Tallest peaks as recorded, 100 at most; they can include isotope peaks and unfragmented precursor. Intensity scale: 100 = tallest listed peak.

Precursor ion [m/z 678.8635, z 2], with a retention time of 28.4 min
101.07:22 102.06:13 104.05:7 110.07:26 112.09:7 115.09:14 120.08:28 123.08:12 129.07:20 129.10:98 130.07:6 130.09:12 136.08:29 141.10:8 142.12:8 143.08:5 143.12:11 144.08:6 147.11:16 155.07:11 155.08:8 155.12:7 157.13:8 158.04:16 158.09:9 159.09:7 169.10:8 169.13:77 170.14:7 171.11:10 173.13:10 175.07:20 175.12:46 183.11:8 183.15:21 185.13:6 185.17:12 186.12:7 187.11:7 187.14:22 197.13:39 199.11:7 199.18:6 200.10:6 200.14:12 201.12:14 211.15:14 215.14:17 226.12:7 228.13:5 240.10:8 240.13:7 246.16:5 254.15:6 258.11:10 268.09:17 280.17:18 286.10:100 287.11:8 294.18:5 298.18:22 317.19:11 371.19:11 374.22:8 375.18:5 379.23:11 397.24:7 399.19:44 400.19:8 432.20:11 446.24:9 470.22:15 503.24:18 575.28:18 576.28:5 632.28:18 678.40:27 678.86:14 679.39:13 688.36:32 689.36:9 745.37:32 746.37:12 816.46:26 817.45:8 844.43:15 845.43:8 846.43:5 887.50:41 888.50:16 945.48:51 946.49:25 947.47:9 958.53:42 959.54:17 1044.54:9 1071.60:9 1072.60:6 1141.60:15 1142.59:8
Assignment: (fo)-EQLAAKLEEAAR
Match confidence: very likely, 90%
Molecular formula: C57H97N17O21 | Precursor mass error: +5.9 ppm | Explained intensity: 35% | From protein: OmpA-like domain-containing protein (NITMOv2_2507, A0A0K2GD97) | Species: Nitrospira moscoviensis | Neutral mass: 1355.712 Da | Residues whose order the peaks leave open: none
Ions assigned: y1 = 175.12 | y2 = 246.16 | y3 = 317.19 | y4 = 446.24 | y5 = 575.28 | y6 = 688.36 | y7 = 816.46 | y8 = 887.50 | y9 = 958.53 | b1 = 158.04 | b2 = 286.10 | b3 = 399.19 | b4 = 470.22 | y1-NH3 = 158.09 | b2-H2O = 268.09 | a2 = 258.11 | a3 = 371.19 | parent++ = 678.86 | immonium Q = 101.07 | immonium E = 102.06 | immonium R-NH3 = 112.09 | b2 13C = 287.11 | b3 13C = 400.19 | y5 13C = 576.28 | y6 13C = 689.36 | y8 13C = 888.50 | y9 13C = 959.54

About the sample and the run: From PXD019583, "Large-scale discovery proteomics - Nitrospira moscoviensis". Sample: Nitrospira moscoviensis. The sample: strain: M-1; genome: NZ_CP011801.1; material: cells; medium: NOB mineral salts medium with nitrite; setting: membrane bioreactor, steady state; extract: membrane protein fraction (DDM solubilised). Protein digestion was performed with trypsin. The instrument was Q Exactive.